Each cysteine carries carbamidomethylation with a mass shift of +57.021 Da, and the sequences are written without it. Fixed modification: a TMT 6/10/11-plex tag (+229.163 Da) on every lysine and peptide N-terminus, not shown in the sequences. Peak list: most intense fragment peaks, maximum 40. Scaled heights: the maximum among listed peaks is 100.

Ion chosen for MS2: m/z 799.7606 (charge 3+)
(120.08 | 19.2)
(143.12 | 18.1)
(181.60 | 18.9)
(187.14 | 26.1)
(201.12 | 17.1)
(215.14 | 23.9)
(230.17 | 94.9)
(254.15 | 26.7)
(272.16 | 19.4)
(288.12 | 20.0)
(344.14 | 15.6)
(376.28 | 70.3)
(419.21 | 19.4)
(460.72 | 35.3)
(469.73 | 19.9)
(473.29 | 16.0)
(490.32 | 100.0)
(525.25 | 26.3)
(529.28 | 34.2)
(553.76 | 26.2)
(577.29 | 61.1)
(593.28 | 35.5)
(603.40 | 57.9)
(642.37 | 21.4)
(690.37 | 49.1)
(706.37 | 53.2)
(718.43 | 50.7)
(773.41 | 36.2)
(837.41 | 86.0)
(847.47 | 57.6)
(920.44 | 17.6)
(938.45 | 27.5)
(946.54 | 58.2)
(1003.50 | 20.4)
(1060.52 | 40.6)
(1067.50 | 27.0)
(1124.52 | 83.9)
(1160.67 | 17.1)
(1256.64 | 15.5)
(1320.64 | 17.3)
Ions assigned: {"376.28": "y_1 +K", "490.32": "y_2 +N", "603.40": "y_3 +I", "718.43": "y_4 +D", "847.47": "y_5 +E", "946.54": "y_6 +V", "1160.67": "y_8 +TI", "593.28": "b_3 +M(ox)TD", "706.37": "b_4 +I", "837.41": "b_5 +M", "938.45": "b_6 +T", "1067.50": "b_7 +E", "1124.52": "b_8 +G", "473.29": "y_2-NH3", "529.28": "b_3-CH4SO", "642.37": "b_4-CH4SO", "773.41": "b_5-CH4SO", "920.44": "b_6-H2O", "1003.50": "b_7-CH4SO", "1060.52": "b_8-CH4SO", "1320.64": "b_10-H2O", "187.14": "internal IT-CO", "215.14": "internal IT", "254.15": "internal GIT-H2O", "272.16": "internal GIT", "288.12": "internal TEG", "344.14": "internal VED", "230.17": "intact tag"}
Peptide matches:
#1 M(ox)TDIMTEGITIVEDINK, probability 0.50
#2 MTDIM(ox)TEGITIVEDINK, probability 0.45
The peaks do not settle the modification site.
Organism: Rattus norvegicus; Observed mass: 2396.260 Da

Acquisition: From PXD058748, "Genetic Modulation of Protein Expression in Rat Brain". The sample analysed here came from Rattus norvegicus. Conditions of this sample: material: whole brain. Protease: trypsin. Peptides were fragmented with HCD and the spectra were recorded on Orbitrap Fusion.